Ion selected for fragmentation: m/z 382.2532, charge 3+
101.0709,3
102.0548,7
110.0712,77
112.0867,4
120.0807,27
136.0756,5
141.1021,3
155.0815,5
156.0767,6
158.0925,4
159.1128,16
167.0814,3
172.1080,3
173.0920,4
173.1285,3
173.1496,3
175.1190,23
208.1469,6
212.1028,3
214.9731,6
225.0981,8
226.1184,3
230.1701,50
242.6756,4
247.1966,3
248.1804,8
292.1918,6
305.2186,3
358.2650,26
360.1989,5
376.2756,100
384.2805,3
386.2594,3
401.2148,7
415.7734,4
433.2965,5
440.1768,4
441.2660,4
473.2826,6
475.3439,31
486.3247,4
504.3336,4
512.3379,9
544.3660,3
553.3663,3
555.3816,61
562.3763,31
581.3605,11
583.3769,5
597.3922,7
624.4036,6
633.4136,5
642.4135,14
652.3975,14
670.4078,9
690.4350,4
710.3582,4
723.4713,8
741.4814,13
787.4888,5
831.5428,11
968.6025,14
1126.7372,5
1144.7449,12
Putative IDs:
1) GAK[TMT6plex]PSVK[TMT6plex], 95%
Mods: a TMT 6/10/11-plex tag on K3 and a TMT 6/10/11-plex tag on K7
Theoretical neutral mass: 1143.7381 Da
Backbone bonds with an ion: 5 of 6
Protein match: Adenomatous polyposis coli protein (APC, P25054)
Location: 2273-2279
Protein's organism: Homo sapiens
Neutral mass: 1143.738 Da
Order not fixed by the main ion series: A2-K3
Ions assigned:
101.0709 → a2
230.1701 → cleaved tag
292.1918 → b4^2+
358.2650 → y1-18
376.2756 → y1
475.3439 → y2
486.3247 → b3
544.3660 → y6^2+
555.3816 → a4
562.3763 → y3
583.3769 → b4
642.4135 → a5
652.3975 → b5-18
670.4078 → b5
1144.7449 → prec

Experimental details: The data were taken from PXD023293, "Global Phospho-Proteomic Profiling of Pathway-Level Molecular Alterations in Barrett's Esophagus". Material from Homo sapiens was analysed. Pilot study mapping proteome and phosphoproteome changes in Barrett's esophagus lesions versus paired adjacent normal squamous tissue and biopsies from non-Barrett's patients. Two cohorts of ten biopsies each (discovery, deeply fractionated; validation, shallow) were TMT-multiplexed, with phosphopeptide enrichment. The sample: material: esophageal biopsy; multiplexed: Barrett's esophagus, paired adjacent normal and non-Barrett's control biopsies. For digestion, trypsin was used. Instrument of acquisition: Q Exactive HF-X. Charge deconvolution was applied to those fragments whose charge was readable.